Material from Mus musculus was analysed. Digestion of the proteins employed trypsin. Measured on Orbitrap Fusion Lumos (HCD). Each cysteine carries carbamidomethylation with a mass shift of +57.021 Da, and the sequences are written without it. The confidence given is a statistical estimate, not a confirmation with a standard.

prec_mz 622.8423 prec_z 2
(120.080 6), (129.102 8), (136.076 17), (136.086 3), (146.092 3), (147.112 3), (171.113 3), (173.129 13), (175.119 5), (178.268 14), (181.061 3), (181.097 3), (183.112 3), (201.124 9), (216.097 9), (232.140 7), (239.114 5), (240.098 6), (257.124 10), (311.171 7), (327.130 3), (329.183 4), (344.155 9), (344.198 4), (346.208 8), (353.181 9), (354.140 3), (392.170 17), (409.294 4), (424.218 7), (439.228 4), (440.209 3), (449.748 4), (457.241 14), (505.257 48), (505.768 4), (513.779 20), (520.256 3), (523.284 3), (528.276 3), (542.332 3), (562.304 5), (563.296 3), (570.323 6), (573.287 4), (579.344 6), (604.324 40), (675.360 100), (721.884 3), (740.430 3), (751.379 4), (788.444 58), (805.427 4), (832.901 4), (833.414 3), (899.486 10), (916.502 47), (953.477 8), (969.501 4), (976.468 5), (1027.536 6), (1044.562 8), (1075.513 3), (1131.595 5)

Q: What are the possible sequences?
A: {"LSQQLAVLCGR": "high"}

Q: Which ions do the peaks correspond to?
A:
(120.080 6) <unknown>, (129.102 8) <unknown>, (136.076 17) <unknown>, (136.086 3) <unknown>, (146.092 3) <unknown>, (147.112 3) <unknown>, (171.113 3) <internal AV>, (173.129 13) <a2>, (175.119 5) <y1>, (178.268 14) <unknown>, (181.061 3) <unknown>, (181.097 3) <unknown>, (183.112 3) <b2-H2O>, (201.124 9) <b2>, (216.097 9) <internal SQ>, (232.140 7) <y2>, (239.114 5) <unknown>, (240.098 6) <unknown>, (257.124 10) <internal QQ>, (311.171 7) <b3-H2O>, (327.130 3) <unknown>, (329.183 4) <b3>, (344.155 9) <internal SQQ>, (344.198 4) <unknown>, (346.208 8) <unknown>, (353.181 9) <unknown>, (354.140 3) <unknown>, (392.170 17) <y3>, (409.294 4) <unknown>, (424.218 7) <unknown>, (439.228 4) <b4-H2O>, (440.209 3) <unknown>, (449.748 4) <unknown>, (457.241 14) <b4>, (505.257 48) <y4>, (505.768 4) <unknown>, (513.779 20) <unknown>, (520.256 3) <unknown>, (523.284 3) <unknown>, (528.276 3) <unknown>, (542.332 3) <a5>, (562.304 5) <unknown>, (563.296 3) <unknown>, (570.323 6) <b5>, (573.287 4) <unknown>, (579.344 6) <unknown>, (604.324 40) <y5>, (675.360 100) <y6>, (721.884 3) <unknown>, (740.430 3) <b7>, (751.379 4) <unknown>, (788.444 58) <y7>, (805.427 4) <unknown>, (832.901 4) <unknown>, (833.414 3) <unknown>, (899.486 10) <unknown>, (916.502 47) <y8>, (953.477 8) <unknown>, (969.501 4) <unknown>, (976.468 5) <unknown>, (1027.536 6) <y9-NH3>, (1044.562 8) <y9>, (1075.513 3) <unknown>, (1131.595 5) <y10>

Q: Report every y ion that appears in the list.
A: y1, y2, y3, y4, y5, y6, y7, y8, y9 and y10.

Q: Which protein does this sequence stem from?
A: Cubilin (Cubn, Q9JLB4), residues 2046 to 2056.